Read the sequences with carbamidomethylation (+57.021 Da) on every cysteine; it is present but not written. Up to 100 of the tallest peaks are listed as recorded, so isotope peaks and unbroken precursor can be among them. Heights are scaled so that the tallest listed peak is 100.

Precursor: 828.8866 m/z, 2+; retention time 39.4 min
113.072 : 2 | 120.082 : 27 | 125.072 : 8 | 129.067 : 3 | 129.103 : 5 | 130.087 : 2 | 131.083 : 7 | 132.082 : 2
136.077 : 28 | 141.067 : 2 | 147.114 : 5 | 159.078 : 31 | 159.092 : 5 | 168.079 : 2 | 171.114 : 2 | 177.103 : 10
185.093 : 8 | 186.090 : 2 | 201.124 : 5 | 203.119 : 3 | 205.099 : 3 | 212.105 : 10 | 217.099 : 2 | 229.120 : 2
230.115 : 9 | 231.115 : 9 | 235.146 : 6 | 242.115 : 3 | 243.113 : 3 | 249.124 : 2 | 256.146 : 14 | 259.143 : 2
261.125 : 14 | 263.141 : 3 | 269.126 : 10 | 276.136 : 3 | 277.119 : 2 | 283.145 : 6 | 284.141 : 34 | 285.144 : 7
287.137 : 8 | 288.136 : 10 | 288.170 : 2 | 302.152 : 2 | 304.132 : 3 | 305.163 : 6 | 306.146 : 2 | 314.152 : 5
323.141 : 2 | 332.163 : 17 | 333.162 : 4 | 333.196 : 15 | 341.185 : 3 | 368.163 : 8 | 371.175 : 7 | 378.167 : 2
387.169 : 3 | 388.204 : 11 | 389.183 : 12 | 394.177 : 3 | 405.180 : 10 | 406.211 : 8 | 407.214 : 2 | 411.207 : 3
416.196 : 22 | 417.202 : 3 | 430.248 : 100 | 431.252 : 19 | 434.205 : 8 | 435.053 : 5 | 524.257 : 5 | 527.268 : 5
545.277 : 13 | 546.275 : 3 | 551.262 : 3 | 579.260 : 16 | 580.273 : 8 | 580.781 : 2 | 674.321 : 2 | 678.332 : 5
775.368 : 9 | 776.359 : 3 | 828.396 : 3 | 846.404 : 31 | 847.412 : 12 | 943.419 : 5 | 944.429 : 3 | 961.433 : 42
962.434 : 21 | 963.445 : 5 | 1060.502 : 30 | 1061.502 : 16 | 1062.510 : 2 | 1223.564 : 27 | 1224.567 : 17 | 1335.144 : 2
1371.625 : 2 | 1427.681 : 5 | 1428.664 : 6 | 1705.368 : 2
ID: TGAGFYVDATEDPWK
Posterior probability: 99%
Mods: none | Formula: C76H105N17O25 | Monoisotopic mass: 1655.7468 Da | Bonds covered: 13 of 14 | Protein match: S-formylglutathione hydrolase (ESD, P10768) | Location: 101-115 | Organism: Homo sapiens | Precursor neutral mass: 1655.759 Da
Annotation: 120.082 [immonium F] | 129.067 [internal-GA] | 129.103 [y1-H2O] | 130.087 [y1-NH3] | 131.083 [a2] | 136.077 [immonium Y] | 141.067 [b2-H2O] | 147.114 [y1] | 159.078 [b2] | 159.092 [immonium W] | 177.103 [internal-GF-CO] | 186.090 [internal-GAG] | 205.099 [internal-GF] | 212.105 [b3-H2O] | 230.115 [b3] | 235.146 [internal-YV-CO] | 256.146 [internal-PW-CO] | 259.143 [a4] | 263.141 [internal-YV] | 269.126 [b4-H2O] | 276.136 [internal-AGF] | 284.141 [internal-PW] | 285.144 [internal-PW isotope] | 287.137 [b4] | 333.196 [y2] | 368.163 [internal-GFY] | 378.167 [internal-YVD] | 406.211 [a5] | 407.214 [a5 isotope] | 416.196 [b5-H2O] | 417.202 [b5-H2O isotope] | 430.248 [y3] | 431.252 [y3 isotope] | 434.205 [b5] | 527.268 [y4-H2O] | 545.277 [y4] | 546.275 [y4 isotope] | 579.260 [b6-H2O] | 674.321 [y5] | 678.332 [b7-H2O] | 775.368 [y6] | 846.404 [y7] | 847.412 [y7 isotope] | 943.419 [y8-H2O] | 944.429 [y8-H2O isotope] | 961.433 [y8] | 962.434 [y8 isotope] | 963.445 [y8 2nd isotope] | 1060.502 [y9] | 1061.502 [y9 isotope] | 1062.510 [y9 2nd isotope] | 1223.564 [y10] | 1224.567 [y10 isotope]

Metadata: Species sampled: Homo sapiens. Dissociation method: HCD.